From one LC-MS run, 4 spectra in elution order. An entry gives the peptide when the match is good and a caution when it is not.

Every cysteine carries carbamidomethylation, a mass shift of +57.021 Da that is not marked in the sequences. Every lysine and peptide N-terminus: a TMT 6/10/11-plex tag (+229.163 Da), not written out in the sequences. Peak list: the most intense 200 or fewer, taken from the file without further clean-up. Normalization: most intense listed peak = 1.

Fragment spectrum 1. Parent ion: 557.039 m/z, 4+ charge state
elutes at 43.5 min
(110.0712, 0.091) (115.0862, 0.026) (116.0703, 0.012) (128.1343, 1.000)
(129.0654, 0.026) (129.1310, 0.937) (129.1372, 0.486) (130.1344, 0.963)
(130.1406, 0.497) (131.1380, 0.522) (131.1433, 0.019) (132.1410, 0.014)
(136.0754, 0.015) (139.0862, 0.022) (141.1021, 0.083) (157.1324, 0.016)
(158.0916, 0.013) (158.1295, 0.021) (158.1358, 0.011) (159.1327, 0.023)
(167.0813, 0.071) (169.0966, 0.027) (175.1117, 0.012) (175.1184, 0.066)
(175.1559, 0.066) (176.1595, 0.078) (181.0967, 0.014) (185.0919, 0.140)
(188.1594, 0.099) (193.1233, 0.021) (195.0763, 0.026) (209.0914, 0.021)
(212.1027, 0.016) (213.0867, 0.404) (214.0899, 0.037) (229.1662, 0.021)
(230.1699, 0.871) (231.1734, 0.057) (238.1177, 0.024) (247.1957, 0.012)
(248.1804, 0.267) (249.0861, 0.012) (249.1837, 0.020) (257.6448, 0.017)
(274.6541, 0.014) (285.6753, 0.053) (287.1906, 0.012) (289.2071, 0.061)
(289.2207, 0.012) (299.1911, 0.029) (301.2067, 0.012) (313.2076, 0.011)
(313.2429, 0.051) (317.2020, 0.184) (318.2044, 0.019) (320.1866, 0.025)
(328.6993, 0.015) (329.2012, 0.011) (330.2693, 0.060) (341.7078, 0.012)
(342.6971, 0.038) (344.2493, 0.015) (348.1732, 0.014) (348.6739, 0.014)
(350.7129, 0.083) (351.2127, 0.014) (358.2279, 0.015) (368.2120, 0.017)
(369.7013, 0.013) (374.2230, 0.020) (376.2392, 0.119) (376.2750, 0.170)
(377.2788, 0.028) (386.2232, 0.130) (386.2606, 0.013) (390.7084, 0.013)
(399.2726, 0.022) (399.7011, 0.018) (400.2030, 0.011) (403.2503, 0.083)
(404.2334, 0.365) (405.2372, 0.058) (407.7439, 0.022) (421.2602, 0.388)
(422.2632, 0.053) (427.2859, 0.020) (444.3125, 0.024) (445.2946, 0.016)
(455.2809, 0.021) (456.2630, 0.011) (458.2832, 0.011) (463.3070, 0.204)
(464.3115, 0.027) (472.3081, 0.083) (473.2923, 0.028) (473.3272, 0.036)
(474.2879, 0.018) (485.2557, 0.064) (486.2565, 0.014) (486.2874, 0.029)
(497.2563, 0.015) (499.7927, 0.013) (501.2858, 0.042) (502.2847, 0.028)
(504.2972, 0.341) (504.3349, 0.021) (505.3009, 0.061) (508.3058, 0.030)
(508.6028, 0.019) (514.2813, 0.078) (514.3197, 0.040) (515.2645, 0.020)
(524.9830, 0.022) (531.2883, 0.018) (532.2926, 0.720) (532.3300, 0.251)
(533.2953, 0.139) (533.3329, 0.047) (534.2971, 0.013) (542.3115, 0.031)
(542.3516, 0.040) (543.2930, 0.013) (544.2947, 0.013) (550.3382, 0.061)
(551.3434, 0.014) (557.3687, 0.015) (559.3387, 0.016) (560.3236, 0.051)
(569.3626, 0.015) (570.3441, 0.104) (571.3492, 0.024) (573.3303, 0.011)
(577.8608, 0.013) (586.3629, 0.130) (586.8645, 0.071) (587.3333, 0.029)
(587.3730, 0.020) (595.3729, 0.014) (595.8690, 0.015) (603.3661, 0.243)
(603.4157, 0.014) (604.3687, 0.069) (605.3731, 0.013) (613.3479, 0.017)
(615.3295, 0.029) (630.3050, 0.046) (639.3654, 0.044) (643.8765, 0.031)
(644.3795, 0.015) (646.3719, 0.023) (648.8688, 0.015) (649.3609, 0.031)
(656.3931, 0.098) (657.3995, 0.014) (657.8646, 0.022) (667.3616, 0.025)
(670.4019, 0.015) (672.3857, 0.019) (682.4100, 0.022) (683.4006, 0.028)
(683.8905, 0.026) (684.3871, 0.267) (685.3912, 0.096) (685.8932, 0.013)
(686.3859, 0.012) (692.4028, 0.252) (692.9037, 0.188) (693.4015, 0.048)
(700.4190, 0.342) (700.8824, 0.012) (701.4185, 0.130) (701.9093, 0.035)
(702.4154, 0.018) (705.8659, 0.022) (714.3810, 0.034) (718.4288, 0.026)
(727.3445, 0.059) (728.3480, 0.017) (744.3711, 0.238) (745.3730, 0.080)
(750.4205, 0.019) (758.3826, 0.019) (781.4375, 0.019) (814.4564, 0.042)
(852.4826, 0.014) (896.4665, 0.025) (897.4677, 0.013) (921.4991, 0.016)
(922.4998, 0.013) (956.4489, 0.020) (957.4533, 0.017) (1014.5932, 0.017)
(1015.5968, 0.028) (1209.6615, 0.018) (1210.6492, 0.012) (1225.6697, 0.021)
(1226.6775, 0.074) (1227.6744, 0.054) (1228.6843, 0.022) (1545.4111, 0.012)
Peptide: SSQPDPDKNPAS(ph)SK, 98%
Intensity explained: 76%
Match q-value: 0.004
From protein: Proliferation marker protein Ki-67 (MKI67, P46013)
Species: Homo sapiens
Precursor neutral mass: 2224.127 Da
Peaks accounted for:
* 128.1343 = reporter ion
* 130.1344 = reporter ion
* 129.1310 = reporter ion
* 230.1699 = whole tag
* 532.2926 = b3
* 131.1380 = reporter ion
* 130.1406 = reporter ion
* 129.1372 = reporter ion
* 213.0867 = PD internal
* 404.2334 = b2
* 700.4190 = y5-H3PO4
* 504.2972 = a3
* 684.3871 = PDKN internal
* 692.4028 = y9-H3PO4^2
* 532.3300 = y3-H3PO4
* 603.3661 = y4-H3PO4
* 744.3711 = b5
* 463.3070 = y2
* 692.9037 = y9-H3PO4^2 M+1
* 317.2020 = b1
* 376.2750 = y1
* 185.0919 = PD-CO internal
* 533.2953 = b3 M+1
* 386.2232 = b2-H2O
* 701.4185 = y5-H3PO4 M+1
* 586.3629 = y7-H3PO4^2
* 376.2392 = a2
* 570.3441 = PDK internal
* 685.3912 = PDKN internal M+1
* 141.1021 = PA-CO internal
* 350.7129 = y5-H3PO4^2
* 472.3081 = KN internal
* 745.3730 = b5 M+1
* 514.2813 = b3-H2O
* 586.8645 = y7-H3PO4^2 M+1
* 604.3687 = y4-H3PO4 M+1
* 505.3009 = a3 M+1
* 289.2071 = a1
* 727.3445 = b5-NH3
* 405.2372 = b2 M+1
* 231.1734 = whole tag M+1
* 693.4015 = y9-H3PO4^2 M+2
* 533.3329 = y3-H3PO4 M+1
* 630.3050 = y3
* 814.4564 = y6-H3PO4
* 214.0899 = PD internal M+1
* 714.3810 = b9^2
* 643.8765 = y8-H3PO4^2
* 587.3333 = DKN internal
* 377.2788 = y1 M+1
* 473.2923 = DK internal
* 464.3115 = y2 M+1
* 169.0966 = PA internal
* 896.4665 = PDPDKN internal
* 444.3125 = KN-CO internal
* 571.3492 = PDK internal M+1
* 705.8659 = b9-NH3^2
* 956.4489 = b7
* 515.2645 = b3-NH3
* 131.1433 = reporter ion
* 781.4375 = PDKNP internal
* 318.2044 = b1 M+1
* 702.4154 = y5-H3PO4 M+2
* 399.7011 = y5^2
* 728.3480 = b5-NH3 M+1
* 957.4533 = b7 M+1
* 445.2946 = y2-H2O
* 212.1027 = NP internal
* 569.3626 = KNP internal
* 644.3795 = y8-H3PO4^2 M+1
* 351.2127 = y5-H3PO4^2 M+1
* 132.1410 = reporter ion M+1
* 605.3731 = y4-H3PO4 M+2
* 534.2971 = b3 M+2
* 897.4677 = PDPDKN internal M+1
* 400.2030 = y5^2 M+1

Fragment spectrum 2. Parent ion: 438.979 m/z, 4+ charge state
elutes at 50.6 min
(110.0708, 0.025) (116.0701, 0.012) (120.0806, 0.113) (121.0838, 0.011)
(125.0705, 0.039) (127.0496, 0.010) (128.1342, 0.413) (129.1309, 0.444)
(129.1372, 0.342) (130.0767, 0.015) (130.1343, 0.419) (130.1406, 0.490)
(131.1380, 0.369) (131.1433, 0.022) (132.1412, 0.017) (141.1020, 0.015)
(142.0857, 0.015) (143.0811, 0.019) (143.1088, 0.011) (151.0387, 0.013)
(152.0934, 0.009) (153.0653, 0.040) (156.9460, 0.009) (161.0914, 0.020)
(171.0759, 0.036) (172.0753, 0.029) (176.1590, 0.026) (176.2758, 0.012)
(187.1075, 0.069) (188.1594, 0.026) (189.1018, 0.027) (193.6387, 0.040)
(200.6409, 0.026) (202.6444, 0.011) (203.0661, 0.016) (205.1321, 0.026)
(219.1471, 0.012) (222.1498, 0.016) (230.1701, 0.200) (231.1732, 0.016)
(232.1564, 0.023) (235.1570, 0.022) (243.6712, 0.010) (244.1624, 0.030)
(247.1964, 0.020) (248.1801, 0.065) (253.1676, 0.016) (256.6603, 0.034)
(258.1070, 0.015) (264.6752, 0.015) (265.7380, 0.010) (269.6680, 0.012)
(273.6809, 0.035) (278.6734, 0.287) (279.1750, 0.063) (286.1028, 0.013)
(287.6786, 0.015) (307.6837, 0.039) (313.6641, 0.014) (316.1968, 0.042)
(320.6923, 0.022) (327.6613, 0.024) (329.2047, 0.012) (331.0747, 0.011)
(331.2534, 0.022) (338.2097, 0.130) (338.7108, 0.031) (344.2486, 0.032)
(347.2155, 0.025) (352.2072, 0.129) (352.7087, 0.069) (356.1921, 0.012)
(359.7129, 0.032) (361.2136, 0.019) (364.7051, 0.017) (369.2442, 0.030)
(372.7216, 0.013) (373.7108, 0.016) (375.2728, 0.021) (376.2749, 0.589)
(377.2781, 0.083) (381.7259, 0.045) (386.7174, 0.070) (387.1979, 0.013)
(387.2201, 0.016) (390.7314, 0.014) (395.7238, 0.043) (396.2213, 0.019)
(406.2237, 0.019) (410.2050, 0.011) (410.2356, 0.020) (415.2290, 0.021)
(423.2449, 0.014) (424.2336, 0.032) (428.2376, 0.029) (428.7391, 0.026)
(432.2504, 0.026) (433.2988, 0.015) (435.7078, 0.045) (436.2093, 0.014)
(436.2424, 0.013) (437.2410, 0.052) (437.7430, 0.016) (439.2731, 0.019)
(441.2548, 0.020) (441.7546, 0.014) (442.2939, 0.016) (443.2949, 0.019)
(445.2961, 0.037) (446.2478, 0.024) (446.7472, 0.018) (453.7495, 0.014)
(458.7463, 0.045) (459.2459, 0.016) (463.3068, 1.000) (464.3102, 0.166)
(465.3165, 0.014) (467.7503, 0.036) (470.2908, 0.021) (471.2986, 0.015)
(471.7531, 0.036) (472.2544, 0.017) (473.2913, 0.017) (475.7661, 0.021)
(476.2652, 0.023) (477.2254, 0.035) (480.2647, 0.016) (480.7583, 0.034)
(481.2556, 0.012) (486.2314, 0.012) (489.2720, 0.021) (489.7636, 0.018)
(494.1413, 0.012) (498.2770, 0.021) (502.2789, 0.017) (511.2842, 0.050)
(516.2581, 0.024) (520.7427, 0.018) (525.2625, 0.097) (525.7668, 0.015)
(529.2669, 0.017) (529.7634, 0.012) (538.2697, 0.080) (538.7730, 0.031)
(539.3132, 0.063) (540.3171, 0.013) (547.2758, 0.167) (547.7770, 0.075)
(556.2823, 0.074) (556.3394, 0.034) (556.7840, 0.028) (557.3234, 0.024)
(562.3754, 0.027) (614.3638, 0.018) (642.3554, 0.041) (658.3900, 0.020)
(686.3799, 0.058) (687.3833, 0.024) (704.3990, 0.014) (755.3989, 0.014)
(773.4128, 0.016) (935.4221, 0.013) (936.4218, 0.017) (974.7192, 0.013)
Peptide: RTS(ph)FSTSDVSK, 80%; alternatively RT(ph)SFSTSDVSK, 10%; alternatively RTSFS(ph)TSDVSK, 5%
From protein: Unconventional myosin-IXb (MYO9B, Q13459)
Species: Homo sapiens
Precursor neutral mass: 1751.887 Da
Peaks accounted for under the best match:
* 463.3068 = y2
* 376.2749 = y1
* 130.1406 = reporter ion
* 129.1309 = reporter ion
* 130.1343 = reporter ion
* 128.1342 = reporter ion
* 131.1380 = reporter ion
* 129.1372 = reporter ion
* 278.6734 = b3-H3PO4^2
* 230.1701 = whole tag
* 547.2758 = b8-H3PO4^2
* 464.3102 = y2 M+1
* 352.2072 = b4-H3PO4^2
* 120.0806 = immonium F
* 377.2781 = y1 M+1
* 547.7770 = b8-H3PO4^2 M+1
* 187.1075 = VS internal
* 352.7087 = b4-H3PO4^2 M+1
* 279.1750 = b3-H3PO4^2 M+1
* 435.7078 = b5-H2O^2
* 395.7238 = b5-H3PO4^2
* 193.6387 = b1^2
* 445.2961 = y2-H2O
* 467.7503 = y7-H2O^2
* 556.3394 = b3-H3PO4
* 424.2336 = y6-H2O^2
* 244.1624 = b2^2
* 562.3754 = y3
* 446.2478 = b6-H3PO4^2
* 327.6613 = b3^2
* 232.1564 = y2^2
* 235.1570 = b2-H2O^2
* 131.1433 = reporter ion
* 470.2908 = b2-NH3
* 396.2213 = b5-H3PO4^2 M+1
* 489.7636 = b7-H3PO4^2
* 446.7472 = b6-H3PO4^2 M+1
* 132.1412 = reporter ion M+1
* 231.1732 = whole tag M+1
* 203.0661 = SD internal
* 373.7108 = y5-H2O^2
* 436.2093 = b5-H2O^2 M+1
* 465.3165 = y2 M+2
* 486.2314 = b6-H2O^2
* 121.0838 = immonium F M+1

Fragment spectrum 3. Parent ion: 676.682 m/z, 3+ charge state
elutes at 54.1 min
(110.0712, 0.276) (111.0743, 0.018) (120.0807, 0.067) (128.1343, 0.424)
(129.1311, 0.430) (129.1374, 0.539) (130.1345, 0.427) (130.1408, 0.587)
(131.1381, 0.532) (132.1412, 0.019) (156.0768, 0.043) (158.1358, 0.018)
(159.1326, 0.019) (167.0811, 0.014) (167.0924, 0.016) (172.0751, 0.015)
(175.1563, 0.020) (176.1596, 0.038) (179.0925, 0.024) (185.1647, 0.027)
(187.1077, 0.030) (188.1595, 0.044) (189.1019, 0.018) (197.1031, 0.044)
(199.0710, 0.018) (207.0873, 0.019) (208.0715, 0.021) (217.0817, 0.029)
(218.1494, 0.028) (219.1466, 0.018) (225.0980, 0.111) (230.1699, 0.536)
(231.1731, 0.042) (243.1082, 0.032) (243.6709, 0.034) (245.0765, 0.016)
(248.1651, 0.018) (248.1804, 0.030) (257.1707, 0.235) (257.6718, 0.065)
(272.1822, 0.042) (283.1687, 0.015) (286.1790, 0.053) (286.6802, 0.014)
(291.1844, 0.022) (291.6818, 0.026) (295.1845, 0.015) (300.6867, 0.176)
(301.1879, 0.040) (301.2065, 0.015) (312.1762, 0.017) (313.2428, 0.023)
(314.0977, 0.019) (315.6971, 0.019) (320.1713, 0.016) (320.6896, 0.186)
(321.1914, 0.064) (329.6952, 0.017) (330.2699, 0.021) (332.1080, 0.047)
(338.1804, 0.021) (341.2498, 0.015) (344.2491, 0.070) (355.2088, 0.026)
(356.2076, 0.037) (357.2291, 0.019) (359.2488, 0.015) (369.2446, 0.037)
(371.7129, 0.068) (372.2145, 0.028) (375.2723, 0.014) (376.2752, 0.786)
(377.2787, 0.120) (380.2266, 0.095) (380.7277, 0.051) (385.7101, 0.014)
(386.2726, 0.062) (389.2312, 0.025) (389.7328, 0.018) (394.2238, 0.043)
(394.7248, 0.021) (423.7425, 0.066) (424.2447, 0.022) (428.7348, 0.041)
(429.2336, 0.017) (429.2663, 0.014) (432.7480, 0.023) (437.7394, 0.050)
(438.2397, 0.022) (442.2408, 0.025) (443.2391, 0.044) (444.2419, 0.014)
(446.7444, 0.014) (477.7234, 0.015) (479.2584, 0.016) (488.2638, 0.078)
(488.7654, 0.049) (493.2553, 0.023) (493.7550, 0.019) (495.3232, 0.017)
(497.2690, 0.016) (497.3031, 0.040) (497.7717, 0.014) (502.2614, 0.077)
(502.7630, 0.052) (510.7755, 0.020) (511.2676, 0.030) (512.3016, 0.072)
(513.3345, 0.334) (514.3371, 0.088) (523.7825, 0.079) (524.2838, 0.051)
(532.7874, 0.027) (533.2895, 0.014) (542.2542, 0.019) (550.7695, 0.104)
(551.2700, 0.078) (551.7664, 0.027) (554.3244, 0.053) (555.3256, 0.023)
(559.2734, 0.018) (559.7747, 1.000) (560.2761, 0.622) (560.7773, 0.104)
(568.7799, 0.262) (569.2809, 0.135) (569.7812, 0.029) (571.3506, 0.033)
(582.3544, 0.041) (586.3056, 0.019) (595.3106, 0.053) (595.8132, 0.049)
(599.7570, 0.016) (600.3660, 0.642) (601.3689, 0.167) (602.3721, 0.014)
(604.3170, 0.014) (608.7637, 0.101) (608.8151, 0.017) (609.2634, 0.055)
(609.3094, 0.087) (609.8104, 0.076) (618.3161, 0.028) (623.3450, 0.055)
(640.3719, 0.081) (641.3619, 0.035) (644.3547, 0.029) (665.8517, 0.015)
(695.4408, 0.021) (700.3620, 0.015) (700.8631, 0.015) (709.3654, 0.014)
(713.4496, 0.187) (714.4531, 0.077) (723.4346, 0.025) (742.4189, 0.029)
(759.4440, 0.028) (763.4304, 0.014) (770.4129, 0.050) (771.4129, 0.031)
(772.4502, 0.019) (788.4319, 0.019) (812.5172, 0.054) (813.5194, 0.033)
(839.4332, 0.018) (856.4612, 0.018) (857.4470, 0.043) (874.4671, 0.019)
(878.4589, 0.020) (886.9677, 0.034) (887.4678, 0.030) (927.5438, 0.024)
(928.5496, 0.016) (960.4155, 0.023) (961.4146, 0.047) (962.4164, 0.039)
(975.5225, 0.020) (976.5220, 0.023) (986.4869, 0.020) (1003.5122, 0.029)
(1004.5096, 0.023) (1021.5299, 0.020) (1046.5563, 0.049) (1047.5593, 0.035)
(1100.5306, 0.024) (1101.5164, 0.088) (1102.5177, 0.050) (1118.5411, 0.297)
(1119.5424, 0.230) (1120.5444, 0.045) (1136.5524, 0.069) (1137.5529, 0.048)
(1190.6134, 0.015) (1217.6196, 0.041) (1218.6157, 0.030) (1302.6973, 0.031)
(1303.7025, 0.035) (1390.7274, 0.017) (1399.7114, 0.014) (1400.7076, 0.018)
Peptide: RQGS(ph)FSEDVISHK, 98%
Intensity explained: 73%
From protein: Microtubule-actin cross-linking factor 1, isoforms 1/2/3/4/5 (MACF1, Q9UPN3)
Species: Homo sapiens
Precursor neutral mass: 2027.024 Da
Peaks accounted for:
* 559.7747 = b8-H3PO4^2
* 376.2752 = y1
* 600.3660 = y3
* 560.2761 = b8-H3PO4^2 M+1
* 130.1408 = reporter ion
* 129.1374 = reporter ion
* 230.1699 = whole tag
* 131.1381 = reporter ion
* 129.1311 = reporter ion
* 130.1345 = reporter ion
* 128.1343 = reporter ion
* 513.3345 = y2
* 1118.5411 = b8-H3PO4
* 110.0712 = immonium H
* 257.1707 = y2^2
* 1119.5424 = b8-H3PO4 M+1
* 713.4496 = y4
* 320.6896 = b4-H3PO4^2
* 300.6867 = y3^2
* 601.3689 = y3 M+1
* 377.2787 = y1 M+1
* 225.0980 = SH internal
* 560.7773 = b8-H3PO4^2 M+2
* 608.7637 = b8^2
* 514.3371 = y2 M+1
* 609.3094 = b9-H3PO4^2
* 640.3719 = b4-H3PO4
* 714.4531 = y4 M+1
* 502.2614 = b7-H3PO4^2
* 609.8104 = b9-H3PO4^2 M+1
* 120.0807 = immonium F
* 257.6718 = y2^2 M+1
* 321.1914 = b4-H3PO4^2 M+1
* 386.2726 = b1
* 609.2634 = b8^2 M+1
* 812.5172 = y5
* 286.1790 = b3^2
* 554.3244 = b3-NH3
* 502.7630 = b7-H3PO4^2 M+1
* 437.7394 = b6-H3PO4^2
* 332.1080 = SED internal
* 1120.5444 = b8-H3PO4 M+2
* 197.1031 = SH-CO internal
* 394.2238 = b5-H3PO4^2
* 231.1731 = whole tag M+1
* 582.3544 = y3-H2O
* 1217.6196 = b9-H3PO4
* 301.1879 = y3^2 M+1
* 497.3031 = b2-NH3
* 571.3506 = b3
* 813.5194 = y5 M+1
* 1218.6157 = b9-H3PO4 M+1
* 1003.5122 = b7-H3PO4
* 217.0817 = SE internal
* 291.6818 = y3-H2O^2
* 927.5438 = y6
* 1004.5096 = b7-H3PO4 M+1
* 555.3256 = b3-NH3 M+1
* 438.2397 = b6-H3PO4^2 M+1
* 695.4408 = y4-H2O
* 394.7248 = b5-H3PO4^2 M+1
* 338.1804 = ISH internal
* 132.1412 = reporter ion M+1
* 357.2291 = y4^2
* 874.4671 = b6-H3PO4
* 207.0873 = SH-H2O internal
* 314.0977 = SED-H2O internal
* 111.0743 = immonium H M+1
* 199.0710 = SE-H2O internal
* 495.3232 = y2-H2O
* 928.5496 = y6 M+1
* 245.0765 = ED internal
* 599.7570 = b8-H2O^2
* 320.1713 = ISH-H2O internal
* 359.2488 = y1-NH3
* 665.8517 = b10-H3PO4^2
* 477.7234 = b6-H2O^2
* 709.3654 = b11-H3PO4^2
* 286.6802 = b3^2 M+1
* 602.3721 = y3 M+2

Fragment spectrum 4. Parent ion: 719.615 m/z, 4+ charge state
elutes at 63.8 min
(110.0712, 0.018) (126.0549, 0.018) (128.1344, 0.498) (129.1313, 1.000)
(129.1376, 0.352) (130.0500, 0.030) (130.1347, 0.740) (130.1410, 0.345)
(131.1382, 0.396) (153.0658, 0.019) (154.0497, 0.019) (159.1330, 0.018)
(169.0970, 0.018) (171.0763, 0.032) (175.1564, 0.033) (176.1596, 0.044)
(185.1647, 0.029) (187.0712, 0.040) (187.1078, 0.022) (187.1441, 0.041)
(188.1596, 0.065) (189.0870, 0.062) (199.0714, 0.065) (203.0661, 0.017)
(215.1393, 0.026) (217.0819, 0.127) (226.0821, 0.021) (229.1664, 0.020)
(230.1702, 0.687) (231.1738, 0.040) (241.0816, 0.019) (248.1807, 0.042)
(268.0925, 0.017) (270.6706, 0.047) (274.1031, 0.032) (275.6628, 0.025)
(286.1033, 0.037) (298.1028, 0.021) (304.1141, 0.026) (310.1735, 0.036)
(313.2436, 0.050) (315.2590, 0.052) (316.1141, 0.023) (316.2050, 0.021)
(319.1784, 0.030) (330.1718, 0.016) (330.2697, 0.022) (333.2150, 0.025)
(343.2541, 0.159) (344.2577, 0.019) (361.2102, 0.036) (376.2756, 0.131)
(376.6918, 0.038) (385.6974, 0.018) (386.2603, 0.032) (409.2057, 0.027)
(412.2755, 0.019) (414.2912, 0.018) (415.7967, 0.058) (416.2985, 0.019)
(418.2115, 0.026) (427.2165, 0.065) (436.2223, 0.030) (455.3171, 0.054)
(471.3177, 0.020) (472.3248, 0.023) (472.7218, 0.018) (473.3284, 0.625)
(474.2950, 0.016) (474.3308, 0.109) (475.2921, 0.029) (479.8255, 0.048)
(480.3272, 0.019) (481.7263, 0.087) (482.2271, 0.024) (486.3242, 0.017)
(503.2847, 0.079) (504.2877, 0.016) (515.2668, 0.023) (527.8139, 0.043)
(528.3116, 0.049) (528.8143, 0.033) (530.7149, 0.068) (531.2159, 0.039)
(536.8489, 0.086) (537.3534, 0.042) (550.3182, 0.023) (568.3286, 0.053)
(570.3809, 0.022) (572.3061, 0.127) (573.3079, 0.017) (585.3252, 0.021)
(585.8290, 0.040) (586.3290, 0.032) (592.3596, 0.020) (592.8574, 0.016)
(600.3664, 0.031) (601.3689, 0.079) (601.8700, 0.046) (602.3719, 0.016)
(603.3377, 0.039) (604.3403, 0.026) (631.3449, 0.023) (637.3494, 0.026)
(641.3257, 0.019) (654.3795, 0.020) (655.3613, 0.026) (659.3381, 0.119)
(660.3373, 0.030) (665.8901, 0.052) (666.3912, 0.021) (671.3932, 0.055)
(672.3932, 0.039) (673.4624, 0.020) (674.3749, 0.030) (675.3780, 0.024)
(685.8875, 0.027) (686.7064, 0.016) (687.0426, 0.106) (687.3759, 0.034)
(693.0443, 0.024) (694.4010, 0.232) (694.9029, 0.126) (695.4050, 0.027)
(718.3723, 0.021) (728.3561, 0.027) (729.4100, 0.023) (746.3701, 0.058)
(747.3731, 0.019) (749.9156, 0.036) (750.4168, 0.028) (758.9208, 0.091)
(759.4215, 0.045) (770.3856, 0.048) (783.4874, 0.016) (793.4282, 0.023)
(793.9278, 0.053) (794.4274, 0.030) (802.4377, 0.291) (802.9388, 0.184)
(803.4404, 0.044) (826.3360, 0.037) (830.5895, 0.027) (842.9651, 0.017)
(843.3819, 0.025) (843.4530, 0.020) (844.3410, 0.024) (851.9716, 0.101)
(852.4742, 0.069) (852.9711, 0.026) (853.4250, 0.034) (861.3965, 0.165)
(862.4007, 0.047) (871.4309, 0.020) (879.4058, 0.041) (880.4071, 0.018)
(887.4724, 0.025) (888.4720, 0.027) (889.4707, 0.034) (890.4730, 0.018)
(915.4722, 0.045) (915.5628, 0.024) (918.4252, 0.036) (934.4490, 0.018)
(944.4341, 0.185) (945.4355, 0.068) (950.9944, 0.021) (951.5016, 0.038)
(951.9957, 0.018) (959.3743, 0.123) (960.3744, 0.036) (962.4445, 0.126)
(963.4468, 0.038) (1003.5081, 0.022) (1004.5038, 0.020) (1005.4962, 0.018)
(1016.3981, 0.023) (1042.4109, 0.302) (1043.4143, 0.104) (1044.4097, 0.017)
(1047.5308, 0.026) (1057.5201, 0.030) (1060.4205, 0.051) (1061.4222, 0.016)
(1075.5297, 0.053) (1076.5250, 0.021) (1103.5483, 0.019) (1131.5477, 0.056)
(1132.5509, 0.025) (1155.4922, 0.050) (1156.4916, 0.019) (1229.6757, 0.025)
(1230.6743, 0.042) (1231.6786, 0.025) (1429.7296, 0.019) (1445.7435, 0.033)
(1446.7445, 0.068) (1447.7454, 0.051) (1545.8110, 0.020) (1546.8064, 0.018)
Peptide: LCS(ph)SSDTLVSEGEENQKPK, 90%; alternatively LCSS(ph)SDTLVSEGEENQKPK, 5%
Intensity explained: 73%
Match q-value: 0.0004
From protein: Protein FAM83B (FAM83B, Q5T0W9)
Species: Homo sapiens
Precursor neutral mass: 2874.431 Da
Peaks accounted for under the best match:
* 129.1313 = reporter ion
* 130.1347 = reporter ion
* 230.1702 = whole tag
* 473.3284 = y2
* 128.1344 = reporter ion
* 131.1382 = reporter ion
* 129.1376 = reporter ion
* 130.1410 = reporter ion
* 1042.4109 = b7-H2O
* 802.4377 = y10^2
* 694.4010 = y8^2
* 802.9388 = y10^2 M+1
* 861.3965 = b6-H3PO4
* 343.2541 = b1
* 376.2756 = y1
* 572.3061 = b3-H3PO4
* 217.0819 = DT internal
* 694.9029 = y8^2 M+1
* 962.4445 = b7-H3PO4
* 959.3743 = b6
* 659.3381 = b4-H3PO4
* 474.3308 = y2 M+1
* 1043.4143 = b7-H2O M+1
* 851.9716 = y11^2
* 758.9208 = y9^2
* 536.8489 = y5^2
* 601.3689 = y6^2
* 503.2847 = b2
* 852.4742 = y11^2 M+1
* 199.0714 = DT-H2O internal
* 189.0870 = DT-CO internal
* 415.7967 = y3^2
* 746.3701 = b5-H3PO4
* 455.3171 = y2-H2O
* 793.9278 = y10-NH3^2
* 1075.5297 = b8-H3PO4
* 315.2590 = a1
* 665.8901 = y7^2
* 1060.4205 = b7
* 1155.4922 = b8-H2O
* 479.8255 = y4^2
* 862.4007 = b6-H3PO4 M+1
* 601.8700 = y6^2 M+1
* 759.4215 = y9^2 M+1
* 803.4404 = y10^2 M+2
* 537.3534 = y5^2 M+1
* 187.1441 = TL-CO internal
* 231.1738 = whole tag M+1
* 187.0712 = EG internal
* 963.4468 = b7-H3PO4 M+1
* 826.3360 = b5-H2O
* 286.1033 = SDT-H2O internal
* 960.3744 = b6 M+1
* 749.9156 = y9-H2O^2
* 274.1031 = SEG internal
* 600.3664 = NQK internal
* 794.4274 = y10-NH3^2 M+1
* 660.3373 = b4-H3PO4 M+1
* 475.2921 = a2
* 750.4168 = y9-H2O^2 M+1
* 685.8875 = y8-NH3^2
* 695.4050 = y8^2 M+2
* 830.5895 = y3
* 304.1141 = SDT internal
* 215.1393 = TL internal
* 852.9711 = y11^2 M+2
* 844.3410 = b5
* 316.1141 = EGE internal
* 793.4282 = y10-H2O^2
* 729.4100 = ENQK internal
* 187.1078 = VS internal
* 1076.5250 = b8-H3PO4 M+1
* 298.1028 = EGE-H2O internal
* 666.3912 = y7^2 M+1
* 843.4530 = y11-NH3^2
* 471.3177 = y4-NH3^2
* 592.3596 = y6-H2O^2
* 747.3731 = b5-H3PO4 M+1
* 1156.4916 = b8-H2O M+1
* 344.2577 = b1 M+1
* 416.2985 = y3^2 M+1
* 480.3272 = y4^2 M+1
* 169.0970 = VS-H2O internal
* 842.9651 = y11-H2O^2
* 486.3242 = QK internal
* 1044.4097 = b7-H2O M+2
* 573.3079 = b3-H3PO4 M+1
* 203.0661 = SD internal
* 592.8574 = y6-H2O^2 M+1
* 602.3719 = y6^2 M+2
* 1061.4222 = b7 M+1
* 504.2877 = b2 M+1

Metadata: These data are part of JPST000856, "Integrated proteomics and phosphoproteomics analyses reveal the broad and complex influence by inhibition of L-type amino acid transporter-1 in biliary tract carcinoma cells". This sample is of Homo sapiens origin. The sample was digested using trypsin. Data were collected on Q Exactive.